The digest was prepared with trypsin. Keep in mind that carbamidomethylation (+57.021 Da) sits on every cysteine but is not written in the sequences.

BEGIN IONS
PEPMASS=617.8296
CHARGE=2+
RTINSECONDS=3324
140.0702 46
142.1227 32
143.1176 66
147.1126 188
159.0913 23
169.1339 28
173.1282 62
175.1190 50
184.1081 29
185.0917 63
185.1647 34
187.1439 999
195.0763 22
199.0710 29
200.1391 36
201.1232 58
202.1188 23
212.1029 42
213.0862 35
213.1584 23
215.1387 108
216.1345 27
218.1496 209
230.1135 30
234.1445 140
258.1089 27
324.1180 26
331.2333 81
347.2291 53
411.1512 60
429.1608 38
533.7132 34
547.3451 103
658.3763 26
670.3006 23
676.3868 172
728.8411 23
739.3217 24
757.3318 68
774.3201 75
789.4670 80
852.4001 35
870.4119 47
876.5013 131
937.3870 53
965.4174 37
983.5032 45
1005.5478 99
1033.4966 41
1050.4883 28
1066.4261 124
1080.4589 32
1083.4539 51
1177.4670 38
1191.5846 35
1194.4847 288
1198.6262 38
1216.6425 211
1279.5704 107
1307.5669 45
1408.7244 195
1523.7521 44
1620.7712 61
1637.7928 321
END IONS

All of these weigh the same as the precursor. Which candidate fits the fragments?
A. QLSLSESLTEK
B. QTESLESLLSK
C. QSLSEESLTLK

Candidate B. Totals of matched b and y ions: 1 for A, 9 for B and 1 for C.

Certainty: firm, 99%
Fragment assignments:
- y1, 147.1126
- a2, 202.1188
- b2-H2O, 212.1029
- b2-NH3, 213.0862
- y2-H2O, 216.1345
- b2, 230.1135
- y2, 234.1445
- y3, 347.2291
- b4-NH3, 429.1608
- y5, 547.3451
- y6-H2O, 658.3763
- b6-H2O, 670.3006
- y6, 676.3868
- b7-H2O, 757.3318
- y7, 789.4670
- b8-H2O, 870.4119
- y8, 876.5013
- b9-H2O, 983.5032
- y9, 1005.5478
Probable second peptide in the scan: TLNDMRQEYEQLIAK (3+, m/z 617.98): b2 215.1387, y2 218.1496, y3 331.2333, y11 1408.7244, y12 1523.7521, y13 1637.7928